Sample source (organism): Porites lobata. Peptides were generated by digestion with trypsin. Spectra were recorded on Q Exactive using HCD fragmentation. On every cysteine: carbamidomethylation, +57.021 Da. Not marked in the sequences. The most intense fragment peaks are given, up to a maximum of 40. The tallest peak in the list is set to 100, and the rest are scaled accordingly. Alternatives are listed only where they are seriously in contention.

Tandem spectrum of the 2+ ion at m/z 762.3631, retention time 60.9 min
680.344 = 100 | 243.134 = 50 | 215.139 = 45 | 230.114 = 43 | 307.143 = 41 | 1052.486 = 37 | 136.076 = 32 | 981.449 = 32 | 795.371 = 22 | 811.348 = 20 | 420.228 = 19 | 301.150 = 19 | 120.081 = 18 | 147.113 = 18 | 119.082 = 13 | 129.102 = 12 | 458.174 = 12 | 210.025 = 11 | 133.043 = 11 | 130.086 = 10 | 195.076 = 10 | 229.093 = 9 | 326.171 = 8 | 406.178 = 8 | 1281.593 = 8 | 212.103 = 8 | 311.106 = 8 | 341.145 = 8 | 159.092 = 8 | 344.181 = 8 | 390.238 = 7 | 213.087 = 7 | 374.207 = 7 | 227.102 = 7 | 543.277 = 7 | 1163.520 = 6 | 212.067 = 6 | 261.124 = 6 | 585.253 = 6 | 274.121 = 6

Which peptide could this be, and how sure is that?
LETQAWDPYLCK
Conf.: 99%
Alternatives: n/a

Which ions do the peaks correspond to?
129.102 is y1-H2O+, 130.086 is y1-NH3+, 133.043 is Imm-C(cam), 136.076 is Imm-Y, 147.113 is y1+, 159.092 is Imm-W, 212.103 is int TQ-H2O, 213.087 is int DP, 215.139 is a2+, 230.114 is int TQ, 243.134 is b2+, 261.124 is int PY, 274.121 is int LC, 301.150 is int TQA, 307.143 is y2+, 326.171 is b3-H2O+, 344.181 is b3+, 374.207 is int PYL, 420.228 is y3+, 543.277 is b5+, 680.344 is y5+, 795.371 is y6+, 981.449 is y7+, 1052.486 is y8+, 1163.520 is y9-NH3+, 1281.593 is y10+

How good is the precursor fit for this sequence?
The theoretical value, m/z 762.3636, yields a relative error of -0.6 ppm.